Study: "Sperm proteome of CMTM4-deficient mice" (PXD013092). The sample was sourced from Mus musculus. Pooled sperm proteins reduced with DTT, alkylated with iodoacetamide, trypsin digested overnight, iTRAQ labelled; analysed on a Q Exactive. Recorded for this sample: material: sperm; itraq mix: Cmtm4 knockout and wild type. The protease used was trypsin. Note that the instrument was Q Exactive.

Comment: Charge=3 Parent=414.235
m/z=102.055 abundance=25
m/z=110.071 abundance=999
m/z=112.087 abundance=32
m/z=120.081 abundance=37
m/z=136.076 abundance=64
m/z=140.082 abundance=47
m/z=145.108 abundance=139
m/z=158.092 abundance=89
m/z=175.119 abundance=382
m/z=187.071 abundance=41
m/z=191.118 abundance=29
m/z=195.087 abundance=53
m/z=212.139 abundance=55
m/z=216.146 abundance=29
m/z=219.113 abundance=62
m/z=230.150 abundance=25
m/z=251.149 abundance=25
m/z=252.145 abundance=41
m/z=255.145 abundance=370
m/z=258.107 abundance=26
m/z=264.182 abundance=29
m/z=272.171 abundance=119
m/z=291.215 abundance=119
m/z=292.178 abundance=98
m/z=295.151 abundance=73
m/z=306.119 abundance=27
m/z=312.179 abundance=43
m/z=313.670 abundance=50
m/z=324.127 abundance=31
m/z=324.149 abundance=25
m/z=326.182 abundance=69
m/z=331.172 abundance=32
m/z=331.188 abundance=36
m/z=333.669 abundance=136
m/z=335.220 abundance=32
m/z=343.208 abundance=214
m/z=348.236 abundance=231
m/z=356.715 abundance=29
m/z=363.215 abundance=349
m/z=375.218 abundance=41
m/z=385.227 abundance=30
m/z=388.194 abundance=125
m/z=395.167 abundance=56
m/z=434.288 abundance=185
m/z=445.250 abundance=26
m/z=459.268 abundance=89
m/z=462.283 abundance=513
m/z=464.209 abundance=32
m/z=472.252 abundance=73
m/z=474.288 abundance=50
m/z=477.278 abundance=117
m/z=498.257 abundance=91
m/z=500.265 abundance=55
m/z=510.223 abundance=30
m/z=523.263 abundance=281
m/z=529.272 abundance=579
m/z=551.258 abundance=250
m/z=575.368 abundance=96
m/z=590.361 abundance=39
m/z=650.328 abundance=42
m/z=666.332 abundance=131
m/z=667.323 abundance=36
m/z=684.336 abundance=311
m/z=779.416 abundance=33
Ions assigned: immonium E (102.055), immonium H (110.071), immonium R-NH3 (112.087), immonium F (120.081), cleaved tag (145.108), y1-NH3+ (158.092), y1+ (175.119), internal-GE (187.071), internal-HG (195.087), internal-LH (251.149), y2-NH3+ (255.145), internal-GEA (258.107), a1+ (264.182), y2+ (272.171), b1+ (292.178), y3-NH3+ (326.182), y6++ (333.669), a2+ (335.220), y3+ (343.208), b5++ (356.715), b2+ (363.215), b6++ (385.227), internal-HGEA (395.167), a3+ (434.288), b3+ (462.283), y4+ (472.252), y5+ (529.272), b4+ (575.368), y6+ (666.332), y7+ (779.416)
Best match: [+144.1021]-FAVLHGEAPR [very strong]
Molecular formula: C54[13C]3H89N16[15N]O14
Theoretical neutral mass: 1239.6846 Da
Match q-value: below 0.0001